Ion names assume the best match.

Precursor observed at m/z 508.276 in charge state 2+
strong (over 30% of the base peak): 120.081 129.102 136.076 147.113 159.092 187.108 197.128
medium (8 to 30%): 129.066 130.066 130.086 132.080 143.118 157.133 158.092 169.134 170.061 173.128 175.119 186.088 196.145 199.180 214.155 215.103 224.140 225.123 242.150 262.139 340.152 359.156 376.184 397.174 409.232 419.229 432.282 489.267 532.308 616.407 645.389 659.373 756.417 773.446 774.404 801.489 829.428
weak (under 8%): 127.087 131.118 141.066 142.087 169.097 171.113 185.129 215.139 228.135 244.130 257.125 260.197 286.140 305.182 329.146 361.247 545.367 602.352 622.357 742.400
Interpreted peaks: y1 +K (147.113); y2 +D (262.139); y3 +N (376.184); y4 +L (489.267); y5 +L (602.352); y6 +G (659.373); y7 +D (774.404); b2 +QL (242.150); y1-H2O (129.102); y1-NH3 (130.086); y2-H2O (244.130); y3-NH3 (359.156); b2-H2O (224.140); b2-NH3 (225.123); b3-NH3 (340.152); b4-NH3 (397.174); b6-H2O (622.357); a2 (214.155); int(LDG) (286.140)
Leading candidate: QLDGLLNDK
Est. probability: 0.99
Modifications: none | Chemical formula: C43H74N12O16 | Explained intensity: 33% | Bond coverage: 7 of 8 | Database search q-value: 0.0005

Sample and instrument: Species sampled: Gallus gallus. Recorded for this sample: material: enrichment culture cell pellet from caecal digesta; treatment: 13C-labelled myo-inositol, 1 mM; dose: 1 mM; time: 8 hour incubation; medium: anaerobic minimal medium, 39 °C. The proteins had been digested by trypsin. Peptides were fragmented with HCD and the spectra were recorded on Q Exactive HF.